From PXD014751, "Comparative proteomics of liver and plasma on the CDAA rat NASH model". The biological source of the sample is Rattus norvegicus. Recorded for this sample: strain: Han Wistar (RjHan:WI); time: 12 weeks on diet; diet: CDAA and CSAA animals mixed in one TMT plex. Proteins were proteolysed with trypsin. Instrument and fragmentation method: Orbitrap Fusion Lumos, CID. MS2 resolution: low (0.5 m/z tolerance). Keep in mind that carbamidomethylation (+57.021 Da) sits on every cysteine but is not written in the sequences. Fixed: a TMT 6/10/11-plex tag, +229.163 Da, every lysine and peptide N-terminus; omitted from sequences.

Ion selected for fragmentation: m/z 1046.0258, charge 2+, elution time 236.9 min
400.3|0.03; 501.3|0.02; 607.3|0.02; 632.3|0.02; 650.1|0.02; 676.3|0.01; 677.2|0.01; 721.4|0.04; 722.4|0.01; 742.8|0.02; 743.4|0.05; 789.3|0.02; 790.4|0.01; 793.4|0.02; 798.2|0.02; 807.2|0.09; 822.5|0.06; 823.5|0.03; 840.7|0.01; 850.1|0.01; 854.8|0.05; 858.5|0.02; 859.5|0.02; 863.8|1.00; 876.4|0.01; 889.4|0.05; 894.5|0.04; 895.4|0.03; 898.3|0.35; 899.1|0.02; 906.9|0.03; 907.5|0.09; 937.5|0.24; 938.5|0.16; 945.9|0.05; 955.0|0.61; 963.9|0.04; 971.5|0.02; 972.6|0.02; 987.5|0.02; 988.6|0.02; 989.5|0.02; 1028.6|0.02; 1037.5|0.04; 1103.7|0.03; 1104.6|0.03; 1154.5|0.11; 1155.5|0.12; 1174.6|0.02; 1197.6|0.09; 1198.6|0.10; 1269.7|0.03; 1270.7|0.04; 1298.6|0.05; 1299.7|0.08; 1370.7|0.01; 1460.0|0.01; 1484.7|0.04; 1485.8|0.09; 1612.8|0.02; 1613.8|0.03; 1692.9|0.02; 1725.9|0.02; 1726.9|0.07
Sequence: AVTGYTDPYTGEQISLF
How sure: 99%
Modified residues: only the fixed ones; Calculated mass: 2090.0411 Da; Matched intensity: 25%; Bonds covered: 10 of 16; Organism: Rattus norvegicus; Order not fixed by the main ion series: A1-V2, G4-Y5, P8-Y9, G11-E12, S15-F17
Assigned peaks: 607.3 [y5], 793.4 [y7], 894.5 [y8], 1154.5 [y10], 1269.7 [y11], 400.3 [b2], 501.3 [b3], 721.4 [b5], 822.5 [b6], 937.5 [b7], 1197.6 [b9], 1298.6 [b10], 1484.7 [b12], 1612.8 [b13], 1725.9 [b14], 1270.7 [a10], 722.4 [b5 isotope], 823.5 [b6 isotope], 895.4 [y8 isotope], 938.5 [b7 isotope]